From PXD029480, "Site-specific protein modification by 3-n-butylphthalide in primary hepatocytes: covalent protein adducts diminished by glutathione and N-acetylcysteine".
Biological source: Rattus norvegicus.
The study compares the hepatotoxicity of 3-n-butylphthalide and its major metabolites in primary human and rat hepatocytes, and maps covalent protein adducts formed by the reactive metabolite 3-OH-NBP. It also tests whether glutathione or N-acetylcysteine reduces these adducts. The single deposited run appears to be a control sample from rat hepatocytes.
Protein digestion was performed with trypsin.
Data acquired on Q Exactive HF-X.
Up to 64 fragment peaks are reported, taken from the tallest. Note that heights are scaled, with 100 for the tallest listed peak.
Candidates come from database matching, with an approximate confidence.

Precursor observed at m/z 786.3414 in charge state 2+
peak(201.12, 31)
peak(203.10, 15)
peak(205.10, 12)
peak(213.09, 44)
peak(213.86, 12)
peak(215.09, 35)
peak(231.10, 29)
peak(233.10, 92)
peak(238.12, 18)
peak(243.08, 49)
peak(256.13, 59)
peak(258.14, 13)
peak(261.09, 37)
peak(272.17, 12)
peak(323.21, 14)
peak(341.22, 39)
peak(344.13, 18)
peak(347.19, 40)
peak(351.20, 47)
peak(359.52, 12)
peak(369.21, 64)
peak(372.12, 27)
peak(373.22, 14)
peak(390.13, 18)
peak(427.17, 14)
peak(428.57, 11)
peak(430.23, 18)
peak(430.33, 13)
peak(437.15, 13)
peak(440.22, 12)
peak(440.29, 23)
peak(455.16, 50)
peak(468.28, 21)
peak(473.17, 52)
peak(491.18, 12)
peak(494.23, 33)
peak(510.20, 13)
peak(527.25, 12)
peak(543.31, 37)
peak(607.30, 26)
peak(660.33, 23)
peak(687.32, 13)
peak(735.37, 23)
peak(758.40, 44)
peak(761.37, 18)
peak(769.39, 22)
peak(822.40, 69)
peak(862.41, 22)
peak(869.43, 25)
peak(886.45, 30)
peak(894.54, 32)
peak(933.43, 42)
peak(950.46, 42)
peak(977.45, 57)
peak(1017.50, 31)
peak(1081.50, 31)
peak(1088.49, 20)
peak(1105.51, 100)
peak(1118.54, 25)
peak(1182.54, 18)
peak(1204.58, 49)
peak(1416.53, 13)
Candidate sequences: {"EMETMQSQLM(+15.99)AEK": "99%"}
Modified residues: oxidation on M10
Molecular formula: C62H106N16O25S3
Monoisotopic mass: 1570.6677 Da
Error: +0.3 ppm
Order not shown by the fragments: E1-M2, Q8-L9, A11-K13
Fragment annotation: 243.08 is b2-H2O, 261.09 is b2, 347.19 is y3, 372.12 is b3-H2O, 390.13 is b3, 430.23 is y4-CH4SO, 473.17 is b4-H2O, 491.18 is b4, 494.23 is y4, 543.31 is y5-CH4SO, 735.37 is y6, 758.40 is y7-CH4SO, 822.40 is y7, 933.43 is y8-NH3, 950.46 is y8, 1017.50 is y9-CH4SO, 1081.50 is y9, 1182.54 is y10